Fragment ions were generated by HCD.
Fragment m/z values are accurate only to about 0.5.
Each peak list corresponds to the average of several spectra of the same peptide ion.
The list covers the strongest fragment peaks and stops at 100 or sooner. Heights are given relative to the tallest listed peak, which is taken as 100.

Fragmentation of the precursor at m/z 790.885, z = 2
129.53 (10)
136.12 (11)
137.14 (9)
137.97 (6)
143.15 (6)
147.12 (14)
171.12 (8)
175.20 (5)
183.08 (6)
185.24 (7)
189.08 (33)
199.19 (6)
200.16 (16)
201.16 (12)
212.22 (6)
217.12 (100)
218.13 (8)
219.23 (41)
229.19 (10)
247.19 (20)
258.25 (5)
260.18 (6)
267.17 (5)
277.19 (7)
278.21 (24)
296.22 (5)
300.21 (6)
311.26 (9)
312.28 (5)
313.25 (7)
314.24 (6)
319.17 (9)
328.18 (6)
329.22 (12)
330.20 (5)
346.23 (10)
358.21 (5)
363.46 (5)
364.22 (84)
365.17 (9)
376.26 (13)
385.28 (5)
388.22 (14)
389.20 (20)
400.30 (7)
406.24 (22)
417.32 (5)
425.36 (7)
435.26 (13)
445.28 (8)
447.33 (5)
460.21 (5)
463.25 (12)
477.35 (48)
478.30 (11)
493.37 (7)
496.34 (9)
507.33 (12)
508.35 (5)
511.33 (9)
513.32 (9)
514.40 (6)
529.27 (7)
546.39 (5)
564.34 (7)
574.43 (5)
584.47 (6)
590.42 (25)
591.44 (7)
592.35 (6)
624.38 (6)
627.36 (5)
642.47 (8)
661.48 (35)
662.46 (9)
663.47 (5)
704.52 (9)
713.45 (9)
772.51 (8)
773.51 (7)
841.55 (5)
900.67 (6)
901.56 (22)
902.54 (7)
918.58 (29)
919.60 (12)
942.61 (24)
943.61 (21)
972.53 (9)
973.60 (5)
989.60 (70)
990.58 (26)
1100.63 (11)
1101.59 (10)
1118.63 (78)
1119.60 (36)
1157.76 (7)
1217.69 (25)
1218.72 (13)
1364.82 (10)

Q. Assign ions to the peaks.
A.
147.12,y1
278.21,y2
406.24,y3
477.35,y4
590.42,y5
661.48,y6
918.58,y8
989.60,y9
1118.63,y10
1217.69,y11
1364.82,y12
217.12,b2
364.22,b3
463.25,b4
592.35,b5
260.18,y2-18
388.22,y3-18
389.20,y3-17
772.51,y7-18
901.56,y8-17
972.53,y9-17
1100.63,y10-18
199.19,b2-18
200.16,b2-17
346.23,b3-18
445.28,b4-18
574.43,b5-18
1157.76,b11-18
189.08,a2
435.26,a4
564.34,a5
365.17,b3 iso1
478.30,y4 iso1
591.44,y5 iso1
662.46,y6 iso1
919.60,y8 iso1
990.58,y9 iso1
1119.60,y10 iso1
1218.72,y11 iso1

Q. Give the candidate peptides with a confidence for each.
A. SEFVEAQEALAQMK
Conf.: confident

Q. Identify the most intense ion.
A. The ion b2 gives the peak at m/z 217.12; it corresponds to the first 2 residues (SE), charge 1+.

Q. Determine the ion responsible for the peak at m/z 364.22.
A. The peak at m/z 364.22 is b3: the first 3 residues (SEF), charge 1+.

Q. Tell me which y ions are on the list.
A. y1, y2, y3, y4, y5, y6, y8, y9, y10, y11 and y12.